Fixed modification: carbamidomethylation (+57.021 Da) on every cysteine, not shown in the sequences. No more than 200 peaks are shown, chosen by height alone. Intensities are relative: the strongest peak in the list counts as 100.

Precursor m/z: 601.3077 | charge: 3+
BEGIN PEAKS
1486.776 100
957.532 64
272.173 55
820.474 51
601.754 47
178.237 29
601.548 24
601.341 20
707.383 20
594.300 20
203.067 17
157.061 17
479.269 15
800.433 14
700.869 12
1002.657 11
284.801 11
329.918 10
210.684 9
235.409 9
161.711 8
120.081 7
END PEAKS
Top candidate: SDLSDEVVHLLFSANR - good
Mods: none
Molecular formula: C78H124N22O27
Monoisotopic mass: 1800.9006 Da
Explained intensity: 54%
Bond coverage: 6 of 15
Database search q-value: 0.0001
Protein: Thymidylate kinase (LOC113492125, A0A7E5VAC6)
Measured neutral mass: 1800.901 Da
Ions assigned:
immonium F	120.081
b2	203.067
y8(2+)	479.269
y5	594.300
y6	707.383
y14(2+)	800.433
y7	820.474
y8	957.532
y13	1486.776

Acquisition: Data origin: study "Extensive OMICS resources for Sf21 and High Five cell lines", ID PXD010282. The study's record names Spodoptera frugiperda and Trichoplusia ni. Sample conditions: strain: High Five; material: cells; extract: tryptic peptides, high pH reversed-phase prefractionated; method: MaxQuant Andromeda peak list, HCD FTMS. Protease for the digest: trypsin. Fragment m/z values are singly charged equivalents where a charge could be assigned, and as recorded otherwise.